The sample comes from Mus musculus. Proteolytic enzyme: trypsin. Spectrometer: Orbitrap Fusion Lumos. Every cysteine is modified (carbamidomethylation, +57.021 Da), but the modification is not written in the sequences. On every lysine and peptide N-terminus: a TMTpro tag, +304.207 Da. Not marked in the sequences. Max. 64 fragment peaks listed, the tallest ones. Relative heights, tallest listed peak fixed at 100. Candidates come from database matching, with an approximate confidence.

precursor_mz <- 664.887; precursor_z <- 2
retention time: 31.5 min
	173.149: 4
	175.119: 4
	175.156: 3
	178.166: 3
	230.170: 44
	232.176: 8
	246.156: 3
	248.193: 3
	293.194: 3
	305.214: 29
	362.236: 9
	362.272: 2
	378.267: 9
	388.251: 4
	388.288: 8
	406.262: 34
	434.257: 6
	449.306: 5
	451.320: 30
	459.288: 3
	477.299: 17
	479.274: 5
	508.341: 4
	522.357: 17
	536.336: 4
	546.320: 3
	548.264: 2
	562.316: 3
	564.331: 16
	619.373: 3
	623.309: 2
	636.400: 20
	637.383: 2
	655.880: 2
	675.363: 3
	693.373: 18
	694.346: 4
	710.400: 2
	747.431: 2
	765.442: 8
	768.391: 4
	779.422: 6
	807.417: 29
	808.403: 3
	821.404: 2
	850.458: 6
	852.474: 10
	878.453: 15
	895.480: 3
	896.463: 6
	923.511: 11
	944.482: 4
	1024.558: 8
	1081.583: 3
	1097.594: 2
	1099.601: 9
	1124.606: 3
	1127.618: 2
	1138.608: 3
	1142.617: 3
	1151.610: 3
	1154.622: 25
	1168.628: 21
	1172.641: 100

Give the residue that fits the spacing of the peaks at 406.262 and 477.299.
The spacing of 71.037 matches alanine (A), whose residue mass is 71.037.

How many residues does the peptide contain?
7 residues.

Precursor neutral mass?
It is 1327.759 Da, since (m/z − 1.00728) × 2 gives that value.

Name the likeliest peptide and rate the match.
1. TASENAK, almost certain

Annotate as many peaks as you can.
451.320 -> y1, 522.357 -> y2, 636.400 -> y3, 765.442 -> y4, 852.474 -> y5, 923.511 -> y6, 406.262 -> b1, 477.299 -> b2, 564.331 -> b3, 693.373 -> b4, 807.417 -> b5, 878.453 -> b6, 619.373 -> y3-NH3, 747.431 -> y4-H2O, 459.288 -> b2-H2O, 546.320 -> b3-H2O, 675.363 -> b4-H2O, 378.267 -> a1, 449.306 -> a2, 536.336 -> a3, 779.422 -> a5, 850.458 -> a6, 655.880 -> precursor-H2O 2+, 305.214 -> intact tag

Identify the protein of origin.
Isoform 2 of Inhibitor of nuclear factor kappa-B kinase-interacting protein (Ikbip, Q9DBZ1-2), residues 228 to 234.

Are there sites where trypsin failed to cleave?
None were missed.